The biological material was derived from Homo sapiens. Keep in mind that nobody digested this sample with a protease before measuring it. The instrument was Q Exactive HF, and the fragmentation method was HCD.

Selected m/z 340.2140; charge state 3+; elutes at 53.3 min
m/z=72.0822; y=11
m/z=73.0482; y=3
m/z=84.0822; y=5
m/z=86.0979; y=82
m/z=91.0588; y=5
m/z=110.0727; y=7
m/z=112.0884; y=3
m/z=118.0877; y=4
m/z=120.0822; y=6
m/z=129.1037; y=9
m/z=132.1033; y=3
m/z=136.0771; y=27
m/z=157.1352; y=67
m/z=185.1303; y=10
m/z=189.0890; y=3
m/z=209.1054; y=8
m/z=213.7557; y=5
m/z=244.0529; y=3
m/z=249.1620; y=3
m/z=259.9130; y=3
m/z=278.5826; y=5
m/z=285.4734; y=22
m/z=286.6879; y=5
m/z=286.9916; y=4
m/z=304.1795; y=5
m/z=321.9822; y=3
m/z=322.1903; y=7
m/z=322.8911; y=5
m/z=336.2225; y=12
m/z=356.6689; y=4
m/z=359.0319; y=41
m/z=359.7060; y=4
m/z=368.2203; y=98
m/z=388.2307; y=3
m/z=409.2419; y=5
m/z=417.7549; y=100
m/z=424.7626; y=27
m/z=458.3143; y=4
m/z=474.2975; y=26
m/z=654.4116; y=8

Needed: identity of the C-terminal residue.
Residue: valine (V).

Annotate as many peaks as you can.
y1 at 118.0877 | y4 at 458.3143 | y6(2+) at 336.2225 | y7(2+) at 417.7549 | y8(2+) at 474.2975 | b2 at 185.1303 | y6-NH3 at 654.4116 | y7-NH3(2+) at 409.2419 | a2 at 157.1352 | imm(V) at 72.0822 | imm(L/I) at 86.0979 | imm(R-NH3) at 112.0884 | imm(Y) at 136.0771

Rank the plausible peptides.
1. ALYGRALRV [very strong, 99%]

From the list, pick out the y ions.
y1, y4, y6, y7 and y8.

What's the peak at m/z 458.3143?
Identity of m/z 458.3143: y4 - the last 4 residues (ALRV), charge 1+.